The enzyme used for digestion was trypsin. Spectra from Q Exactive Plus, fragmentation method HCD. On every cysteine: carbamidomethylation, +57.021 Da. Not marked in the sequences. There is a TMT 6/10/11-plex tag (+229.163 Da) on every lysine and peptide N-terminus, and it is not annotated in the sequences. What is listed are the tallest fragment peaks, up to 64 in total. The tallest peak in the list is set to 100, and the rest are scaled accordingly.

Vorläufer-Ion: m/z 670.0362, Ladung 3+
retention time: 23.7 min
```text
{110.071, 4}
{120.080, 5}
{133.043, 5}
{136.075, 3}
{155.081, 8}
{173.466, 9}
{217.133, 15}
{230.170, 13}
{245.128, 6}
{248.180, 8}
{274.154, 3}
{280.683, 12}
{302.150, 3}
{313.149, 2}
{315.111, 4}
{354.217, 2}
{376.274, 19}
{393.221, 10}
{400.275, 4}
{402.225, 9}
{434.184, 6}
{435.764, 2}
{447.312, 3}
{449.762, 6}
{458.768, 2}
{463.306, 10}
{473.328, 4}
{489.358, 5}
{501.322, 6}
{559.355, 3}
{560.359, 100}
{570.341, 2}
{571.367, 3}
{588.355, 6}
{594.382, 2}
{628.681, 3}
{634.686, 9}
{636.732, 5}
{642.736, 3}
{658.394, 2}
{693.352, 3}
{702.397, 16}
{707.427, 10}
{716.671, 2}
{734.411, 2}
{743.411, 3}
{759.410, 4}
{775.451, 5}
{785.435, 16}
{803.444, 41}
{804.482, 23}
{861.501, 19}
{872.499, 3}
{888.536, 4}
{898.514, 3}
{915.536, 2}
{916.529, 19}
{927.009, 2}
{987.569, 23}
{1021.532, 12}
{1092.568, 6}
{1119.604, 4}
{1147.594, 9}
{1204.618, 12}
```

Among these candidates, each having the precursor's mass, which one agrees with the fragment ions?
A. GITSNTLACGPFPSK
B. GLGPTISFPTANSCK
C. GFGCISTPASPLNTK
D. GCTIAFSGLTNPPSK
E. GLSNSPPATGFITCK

GITSNTLACGPFPSK, labeled A. Matched b and y ion counts: 19 for A, 2 for B, 3 for C, 5 for D and 3 for E.

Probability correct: 99%
Marked peaks:
* 560.36 = y3
* 803.44 = b6
* 804.48 = y5
* 987.57 = b8
* 916.53 = b7
* 376.27 = y1
* 861.50 = y6
* 702.40 = b5
* 785.44 = b6-H2O
* 217.13 = int. PF-CO
* 230.17 = intact tag
* 280.68 = y3++
* 1204.62 = b10
* 1021.53 = y7
* 463.31 = y2
* 707.43 = y4
* 1147.59 = b9
* 155.08 = int. GP
* 588.36 = b4
* 1092.57 = y8
* 501.32 = b3
* 245.13 = int. PF
* 133.04 = immonium C(cam)
* 120.08 = immonium F
* 775.45 = a6
* 888.54 = a7
* 315.11 = int. CGP
* 400.28 = b2
* 473.33 = a3
* 1119.60 = a9
* 302.15 = int. GPF
* 898.51 = b7-H2O
* 354.22 = y4++
* 570.34 = b4-H2O